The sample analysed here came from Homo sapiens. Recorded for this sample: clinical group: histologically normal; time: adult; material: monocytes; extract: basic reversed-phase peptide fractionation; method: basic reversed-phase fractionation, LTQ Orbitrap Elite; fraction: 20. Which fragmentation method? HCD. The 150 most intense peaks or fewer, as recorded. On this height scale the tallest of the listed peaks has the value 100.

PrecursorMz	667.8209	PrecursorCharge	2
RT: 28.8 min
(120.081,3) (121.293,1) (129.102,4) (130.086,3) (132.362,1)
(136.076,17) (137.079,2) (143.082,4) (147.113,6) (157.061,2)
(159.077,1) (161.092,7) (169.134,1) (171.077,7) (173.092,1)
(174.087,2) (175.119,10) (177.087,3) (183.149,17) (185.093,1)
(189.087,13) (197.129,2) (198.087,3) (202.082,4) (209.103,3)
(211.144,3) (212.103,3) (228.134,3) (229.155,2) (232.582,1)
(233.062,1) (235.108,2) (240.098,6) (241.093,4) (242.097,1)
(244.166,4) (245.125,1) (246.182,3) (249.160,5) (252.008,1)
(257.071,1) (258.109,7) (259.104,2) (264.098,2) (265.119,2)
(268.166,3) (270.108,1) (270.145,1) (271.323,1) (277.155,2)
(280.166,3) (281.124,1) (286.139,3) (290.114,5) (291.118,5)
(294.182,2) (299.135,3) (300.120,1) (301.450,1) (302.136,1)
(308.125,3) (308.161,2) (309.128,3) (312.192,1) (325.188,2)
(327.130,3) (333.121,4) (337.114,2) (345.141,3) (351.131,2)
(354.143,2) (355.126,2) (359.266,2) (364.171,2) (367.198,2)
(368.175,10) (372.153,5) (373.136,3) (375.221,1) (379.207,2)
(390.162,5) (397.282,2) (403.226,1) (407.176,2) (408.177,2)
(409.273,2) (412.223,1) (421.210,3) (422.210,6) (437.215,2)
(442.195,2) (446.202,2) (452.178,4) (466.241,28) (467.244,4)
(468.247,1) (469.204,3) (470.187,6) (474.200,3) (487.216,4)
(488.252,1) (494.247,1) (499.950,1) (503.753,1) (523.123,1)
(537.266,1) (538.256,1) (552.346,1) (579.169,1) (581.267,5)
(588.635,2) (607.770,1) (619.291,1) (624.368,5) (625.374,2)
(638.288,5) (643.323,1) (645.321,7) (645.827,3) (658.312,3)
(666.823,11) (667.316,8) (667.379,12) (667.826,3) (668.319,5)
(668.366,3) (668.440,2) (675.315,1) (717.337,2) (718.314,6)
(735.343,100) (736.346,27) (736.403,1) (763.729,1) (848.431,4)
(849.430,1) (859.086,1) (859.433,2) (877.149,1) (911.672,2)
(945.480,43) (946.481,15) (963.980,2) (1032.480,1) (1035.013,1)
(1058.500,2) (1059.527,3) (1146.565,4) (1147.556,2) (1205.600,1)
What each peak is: 175.119 = y1 | 466.241 = y4 | 581.267 = y5 | 638.288 = y6 | 735.343 = y7 | 368.175 = y7++ | 848.431 = y8 | 945.480 = y9 | 1059.527 = y10 | 1146.565 = y11 | 189.087 = b2 | 390.162 = b4 | 487.216 = b5 | 245.125 = y2-NH3 | 717.337 = y7-H2O | 718.314 = y7-NH3 | 171.077 = b2-H2O | 258.109 = b3-H2O | 372.153 = b4-H2O | 373.136 = b4-NH3 | 469.204 = b5-H2O | 470.187 = b5-NH3 | 161.092 = a2 | 667.826 = precursor++ | 174.087 = SN-CO internal | 183.149 = PI-CO internal | 202.082 = SN internal | 211.144 = PI internal | 212.103 = NP internal | 235.108 = FS internal | 268.166 = IPG internal | 270.108 = PGD internal | 281.124 = SNP-H2O internal | 299.135 = SNP internal | 325.188 = NPI internal | 327.130 = PGDG internal | 474.200 = PGDGF internal | 537.266 = PIPGDG internal | 120.081 = immonium F | 467.244 = y4 isotope | 468.247 = y4 2nd isotope | 736.346 = y7 isotope | 849.430 = y8 isotope | 946.481 = y9 isotope
Best hit: STSNPIPGDGFSR
Probability: 99%
Next best: n/a
PTMs: none
Formula: C56H87N17O21
Calculated mass: 1333.6262 Da
Precursor mass error: +0.8 ppm
Bond coverage: 9 of 12
Source protein: Phosphoinositide 3-kinase adapter protein 1 (PIK3AP1, Q6ZUJ8)
Organism: Homo sapiens
Measured neutral mass: 1333.627 Da
Residues whose order the peaks leave open: S1-T2, G10-S12